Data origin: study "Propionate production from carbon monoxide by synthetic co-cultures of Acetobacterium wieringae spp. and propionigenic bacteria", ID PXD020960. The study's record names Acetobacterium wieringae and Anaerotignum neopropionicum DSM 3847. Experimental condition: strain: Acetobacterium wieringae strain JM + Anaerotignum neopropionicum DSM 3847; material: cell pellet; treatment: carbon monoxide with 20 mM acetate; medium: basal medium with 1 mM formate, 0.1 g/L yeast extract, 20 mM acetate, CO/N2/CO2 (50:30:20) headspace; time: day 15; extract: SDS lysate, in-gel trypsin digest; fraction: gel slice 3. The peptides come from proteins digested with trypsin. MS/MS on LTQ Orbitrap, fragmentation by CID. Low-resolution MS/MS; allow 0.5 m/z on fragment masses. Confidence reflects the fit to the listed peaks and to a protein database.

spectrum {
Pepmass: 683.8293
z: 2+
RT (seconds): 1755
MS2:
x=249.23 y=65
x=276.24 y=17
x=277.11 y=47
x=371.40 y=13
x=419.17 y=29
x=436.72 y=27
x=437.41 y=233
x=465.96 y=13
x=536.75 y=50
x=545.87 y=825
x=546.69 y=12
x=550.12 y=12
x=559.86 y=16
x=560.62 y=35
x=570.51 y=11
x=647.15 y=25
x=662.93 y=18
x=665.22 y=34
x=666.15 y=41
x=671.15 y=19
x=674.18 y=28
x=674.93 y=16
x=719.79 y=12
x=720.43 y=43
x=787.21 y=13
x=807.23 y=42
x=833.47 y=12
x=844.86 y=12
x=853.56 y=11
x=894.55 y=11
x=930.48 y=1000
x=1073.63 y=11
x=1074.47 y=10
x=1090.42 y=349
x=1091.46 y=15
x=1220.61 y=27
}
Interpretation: YLC(+57.02)PLC(+57.02)GNIEK (99%)
Modified residues: carbamidomethylation on C3 and carbamidomethylation on C6
Precursor error: +1.4 ppm
Backbone bonds with an ion: 5 of 10
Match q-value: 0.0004
Specificity: one end was not made by the enzyme
Stretches of unproven order: Y1-L2, P4-L5, G7-E10
Peak labels: a2 249.23, b2 277.11, b3-H2O 419.17, b3 437.41, y9-H2O^2 536.75, y9^2 545.87, b5 647.15, y6 720.43, b6 807.23, y8 930.48, y9 1090.42, b10 1220.61